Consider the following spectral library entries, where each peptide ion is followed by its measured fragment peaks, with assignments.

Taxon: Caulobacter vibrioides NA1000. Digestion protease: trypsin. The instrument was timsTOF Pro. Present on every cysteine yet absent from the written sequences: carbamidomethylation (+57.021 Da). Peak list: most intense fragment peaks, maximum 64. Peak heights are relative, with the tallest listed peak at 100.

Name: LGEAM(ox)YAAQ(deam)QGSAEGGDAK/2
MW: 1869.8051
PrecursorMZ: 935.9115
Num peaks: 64
218.147 2 y2
300.153 4 b3
405.134 2
409.205 2
437.162 2
447.179 2
447.218 6 y5
449.227 2
455.231 2
461.218 2
500.222 2 b5-18
545.204 2
553.224 2
562.293 2
576.269 4 y6
585.671 3
617.278 2
623.273 2
647.291 5 y7
681.290 5 b6
685.237 2
688.333 4
696.580 3
698.203 3
699.253 2
711.281 2
716.812 2
720.760 2
734.332 9 y8
751.327 2
753.316 2
753.351 2
791.310 2
791.348 8 y9
791.377 2
795.365 3
797.362 2
824.382 2
841.911 2
845.955 2
894.914 2
895.909 2
903.909 7 p-64(2+)
904.423 4
916.560 2
918.215 2
919.417 12 y10
927.914 6
937.907 2
937.941 3
952.426 5 b9
953.403 2
954.860 3
955.193 3
994.452 7
1048.445 7 y11
1066.486 2
1080.491 2
1119.484 4 y12
1190.539 2 y13
1191.539 8
1353.574 4 y14
1867.846 4
1870.807 100 p
Est. probability: 95%
Next best: LGEAM(ox)YAAQQ(deam)GSAEGGDAK, probability 5%